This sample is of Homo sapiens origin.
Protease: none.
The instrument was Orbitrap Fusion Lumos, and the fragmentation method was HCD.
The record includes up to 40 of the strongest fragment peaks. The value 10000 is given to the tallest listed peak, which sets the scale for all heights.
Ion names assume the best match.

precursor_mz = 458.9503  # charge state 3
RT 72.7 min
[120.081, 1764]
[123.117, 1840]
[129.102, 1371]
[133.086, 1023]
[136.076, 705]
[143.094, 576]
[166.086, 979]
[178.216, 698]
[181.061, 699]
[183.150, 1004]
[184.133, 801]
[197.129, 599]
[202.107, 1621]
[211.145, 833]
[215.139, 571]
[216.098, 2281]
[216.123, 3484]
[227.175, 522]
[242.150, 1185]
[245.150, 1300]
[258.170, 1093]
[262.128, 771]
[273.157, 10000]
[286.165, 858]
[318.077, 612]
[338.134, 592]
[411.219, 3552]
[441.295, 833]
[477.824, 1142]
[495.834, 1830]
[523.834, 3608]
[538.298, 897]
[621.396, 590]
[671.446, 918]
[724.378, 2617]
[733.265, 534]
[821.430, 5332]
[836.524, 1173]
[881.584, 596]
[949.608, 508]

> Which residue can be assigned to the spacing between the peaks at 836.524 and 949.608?
Observed difference: 113.084. Matching residue: leucine or isoleucine (L/I). Residue mass: 113.084.

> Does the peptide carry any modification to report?
None.

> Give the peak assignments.
imm. F = 120.081 | y1 = 166.086 | b2 = 216.098 | y9^2 = 523.834 | y5 = 621.396 | y7 = 836.524 | y8 = 949.608

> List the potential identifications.
  SQIPLSKIKTLF, 0.99

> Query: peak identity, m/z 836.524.
m/z 836.524 represents y7, namely the last 7 residues (SKIKTLF), charge 1+.

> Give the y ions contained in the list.
y1, y5, y7, y8 and y9.

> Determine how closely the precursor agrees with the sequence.
Against the calculated m/z of 458.9500, the error is +0.6 ppm.